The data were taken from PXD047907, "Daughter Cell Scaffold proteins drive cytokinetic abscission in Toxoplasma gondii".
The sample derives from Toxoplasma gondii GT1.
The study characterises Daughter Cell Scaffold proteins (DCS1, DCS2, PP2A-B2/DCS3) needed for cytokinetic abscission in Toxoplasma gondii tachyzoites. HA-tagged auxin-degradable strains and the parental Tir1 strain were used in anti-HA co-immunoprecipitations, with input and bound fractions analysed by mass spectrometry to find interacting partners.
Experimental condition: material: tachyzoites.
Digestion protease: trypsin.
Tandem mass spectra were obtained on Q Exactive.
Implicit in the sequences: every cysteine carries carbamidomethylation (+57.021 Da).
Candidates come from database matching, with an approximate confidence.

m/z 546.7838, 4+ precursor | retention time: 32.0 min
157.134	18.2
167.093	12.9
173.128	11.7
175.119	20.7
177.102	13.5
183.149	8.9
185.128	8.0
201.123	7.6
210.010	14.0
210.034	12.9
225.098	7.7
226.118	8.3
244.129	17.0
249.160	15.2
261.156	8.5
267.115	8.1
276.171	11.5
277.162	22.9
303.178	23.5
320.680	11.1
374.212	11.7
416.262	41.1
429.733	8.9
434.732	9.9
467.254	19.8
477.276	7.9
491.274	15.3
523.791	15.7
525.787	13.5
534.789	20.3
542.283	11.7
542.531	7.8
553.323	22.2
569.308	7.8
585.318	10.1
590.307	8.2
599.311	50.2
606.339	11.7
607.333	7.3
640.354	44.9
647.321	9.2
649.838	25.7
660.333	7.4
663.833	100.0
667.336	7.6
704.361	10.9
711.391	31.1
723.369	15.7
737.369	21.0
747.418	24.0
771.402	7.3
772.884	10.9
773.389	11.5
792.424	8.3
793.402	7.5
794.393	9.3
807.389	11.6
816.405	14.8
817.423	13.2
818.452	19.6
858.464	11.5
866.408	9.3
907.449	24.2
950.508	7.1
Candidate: RRPACVAGLSEEFASHLAGR (99%)
Elemental formula: C92H150N32O28S | Monoisotopic mass: 2183.1018 Da | Precursor mass error: +2.0 ppm | Bond coverage: 11 of 19 | Measured neutral mass: 2183.106 Da
Interpreted peaks:
mz,ion
175.119,y1
303.178,y3
416.262,y4
553.323,y5
277.162,y5^2
640.354,y6
320.680,y6^2
711.391,y7
858.464,y8
429.733,y8^2
434.732,b8^2
491.274,b9^2
534.789,b10^2
599.311,b11^2
663.833,b12^2
737.369,b13^2
772.884,b14^2
816.405,b15^2
723.369,b6-NH3
525.787,b10-H2O^2
590.307,b11-H2O^2
807.389,b15-H2O^2
542.283,precursor-H2O^4
542.531,precursor-NH3^4
157.134,internal LA-CO
173.128,internal LS-CO
185.128,internal LA
201.123,internal LS
225.098,internal SH
773.389,b14^2 M+1